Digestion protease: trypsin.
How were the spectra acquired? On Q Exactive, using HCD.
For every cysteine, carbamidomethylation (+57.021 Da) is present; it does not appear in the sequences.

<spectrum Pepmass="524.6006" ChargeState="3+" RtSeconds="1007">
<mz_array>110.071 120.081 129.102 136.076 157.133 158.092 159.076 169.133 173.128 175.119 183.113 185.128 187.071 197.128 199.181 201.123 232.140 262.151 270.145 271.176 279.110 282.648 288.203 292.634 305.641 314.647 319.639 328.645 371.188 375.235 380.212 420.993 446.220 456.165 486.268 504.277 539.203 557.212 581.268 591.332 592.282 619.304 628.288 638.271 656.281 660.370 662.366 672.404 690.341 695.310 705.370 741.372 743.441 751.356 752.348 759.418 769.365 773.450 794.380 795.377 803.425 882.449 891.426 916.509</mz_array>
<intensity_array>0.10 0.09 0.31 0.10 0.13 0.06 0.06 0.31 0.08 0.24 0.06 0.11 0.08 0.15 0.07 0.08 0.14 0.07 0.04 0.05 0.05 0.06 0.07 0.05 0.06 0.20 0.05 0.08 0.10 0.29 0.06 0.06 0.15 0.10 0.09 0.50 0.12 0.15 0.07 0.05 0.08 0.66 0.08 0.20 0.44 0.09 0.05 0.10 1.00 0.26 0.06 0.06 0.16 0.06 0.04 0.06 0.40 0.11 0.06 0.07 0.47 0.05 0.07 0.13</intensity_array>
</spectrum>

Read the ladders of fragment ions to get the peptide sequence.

Neutral precursor mass: 1570.780 Da, from m/z 524.6006 at charge 3+.

y-ion series, C-terminus onward, starting at 19.018 (water plus a proton):
y1 175.119: +156.101 = R
y2 288.203: +113.084 = L/I
y3 375.235: +87.032 = S
y4 504.277: +129.042 = E
y5 619.304: +115.027 = D
y6 690.341: +71.037 = A
y7 803.425: +113.084 = L/I
y8 916.509: +113.084 = L/I
The last y ion falls 655.28 short of MH+, which corresponds to an unassigned stretch

b ladder from the N-terminus, baseline proton = 1.007:
b 456.165: +455.158 = an unassigned stretch
b 557.212: +101.047 = T
b 656.281: +99.069 = V
b 769.365: +113.084 = L/I
b 882.449: +113.084 = L/I

Partial sequence: [gap 455.158]TVLLADESLR. Read L as L or I.

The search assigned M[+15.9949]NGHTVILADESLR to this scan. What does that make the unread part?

M[+15.9949]NGH accounts for the 455.158 gap (calc. 455.159).
Total: 1570.777 Da calculated, 1570.780 Da from the precursor.

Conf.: 0.99
Assignments: y6 = 690.341, y5 = 619.304, y4 = 504.277, y7 = 803.425, b6 = 656.281, b7 = 769.365, y3 = 375.235, y1 = 175.119, b6-18 = 638.271, b5 = 557.212, int(LA-28) = 157.133, y8 = 916.509, b5-18 = 539.203, int(LA) = 185.128, immonium H = 110.071, b4 = 456.165, y4-18 = 486.268, int(TV-28) = 173.128, int(AD) = 187.071, b6-64 = 592.282, b6^2+ = 328.645, a6 = 628.288, int(TV) = 201.123, y2 = 288.203, int(TV-18) = 183.113, b7-64 = 705.370, b7-18 = 751.356, int(AD-28) = 159.076, a7 = 741.372, y1-17 = 158.092, b5^2+ = 279.110, b6-18^2+ = 319.639, b8 = 882.449, y2-17 = 271.176